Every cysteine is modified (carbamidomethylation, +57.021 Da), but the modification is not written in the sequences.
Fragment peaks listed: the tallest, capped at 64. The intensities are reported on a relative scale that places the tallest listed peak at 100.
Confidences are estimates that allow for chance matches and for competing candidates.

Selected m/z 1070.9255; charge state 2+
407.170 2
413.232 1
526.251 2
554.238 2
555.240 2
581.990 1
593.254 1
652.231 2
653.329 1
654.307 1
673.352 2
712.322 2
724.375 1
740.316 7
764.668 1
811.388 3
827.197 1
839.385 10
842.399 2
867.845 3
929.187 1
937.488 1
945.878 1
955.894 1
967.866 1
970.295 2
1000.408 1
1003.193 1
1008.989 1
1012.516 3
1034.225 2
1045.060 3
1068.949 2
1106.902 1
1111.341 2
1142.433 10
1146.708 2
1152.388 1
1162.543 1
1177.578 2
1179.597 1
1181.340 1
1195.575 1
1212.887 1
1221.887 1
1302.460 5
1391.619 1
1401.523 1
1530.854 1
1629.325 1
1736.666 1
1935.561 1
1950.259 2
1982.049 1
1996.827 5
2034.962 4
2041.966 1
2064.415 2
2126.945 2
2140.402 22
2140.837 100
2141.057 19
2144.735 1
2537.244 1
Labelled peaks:
407.170: b_3
554.238: b_4
712.322: a_5
740.316: b_5
811.388: a_6
839.385: b_6
867.845: y_14²⁺
1142.433: y_10
1302.460: y_11
1401.523: y_12
2140.837: parent
Possible sequences:
  YGWFWVCPGGGDNCM[Oxidation]YR 90%
Modified residues: oxidation on M15; Monoisotopic mass: 2139.8390 Da; Precursor mass error: -1.2 ppm; Share of listed intensity explained: 55%; Cleavages seen: 5 of 16; From protein: Zinc finger CCCH domain-containing protein 15 (Zc3h15, Q3TIV5); Position in protein: 192-208; Stretches of unproven order: Y1-W3, P8-R17

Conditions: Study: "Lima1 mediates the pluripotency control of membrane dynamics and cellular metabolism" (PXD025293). Biological source: Mus musculus. Experimental condition: treatment: proximity-dependent biotinylation of Lima1 interactors; extract: anti-biotin antibody enrichment of biotinylated peptides. The enzyme used for digestion was trypsin. For these measurements the instrument was timsTOF Pro. The software merged each recognised isotope cluster into one peak at charge 1.